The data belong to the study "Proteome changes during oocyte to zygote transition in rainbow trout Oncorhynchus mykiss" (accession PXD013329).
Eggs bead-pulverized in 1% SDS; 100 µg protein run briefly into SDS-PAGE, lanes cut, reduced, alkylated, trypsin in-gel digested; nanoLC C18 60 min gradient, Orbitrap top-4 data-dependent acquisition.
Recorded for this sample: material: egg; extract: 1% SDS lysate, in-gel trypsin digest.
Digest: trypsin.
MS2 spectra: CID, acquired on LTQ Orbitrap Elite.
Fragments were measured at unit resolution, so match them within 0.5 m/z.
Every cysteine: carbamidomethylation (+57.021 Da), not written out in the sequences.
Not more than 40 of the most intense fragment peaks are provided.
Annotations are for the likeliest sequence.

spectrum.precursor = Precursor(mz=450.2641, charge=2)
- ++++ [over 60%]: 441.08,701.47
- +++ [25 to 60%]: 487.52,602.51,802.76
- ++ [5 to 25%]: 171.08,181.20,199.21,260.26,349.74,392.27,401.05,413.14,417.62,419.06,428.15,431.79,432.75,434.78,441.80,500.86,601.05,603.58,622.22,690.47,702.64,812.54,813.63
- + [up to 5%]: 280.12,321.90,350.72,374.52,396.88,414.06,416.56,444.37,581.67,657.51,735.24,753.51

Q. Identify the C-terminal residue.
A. Lysine [K].

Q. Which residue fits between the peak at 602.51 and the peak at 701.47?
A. The gap amounts to 98.96; the matching residue is valine (V) at residue mass 99.07.

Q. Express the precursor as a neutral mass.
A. Result 898.514 Da; calc: (m/z − 1.00728) × 2.

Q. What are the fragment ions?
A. y7 = 701.47; parent-H2O 2+ = 441.08; y6 = 602.51; y8 = 802.76; y5 = 487.52; y7 isotope = 702.64; b2 = 199.21; a2 = 171.08; b4 = 413.14; y6 isotope = 603.58; y2 = 260.26; b2-H2O = 181.20; b8 = 753.51; b3-H2O = 280.12

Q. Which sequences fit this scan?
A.
* PTVDGGLIK (confident)

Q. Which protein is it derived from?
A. Vitellogenin 3, phosvitinless (vtg3, A0A8C7M1J7), residues 226 to 234; the same sequence is also encoded elsewhere (other genes: 2).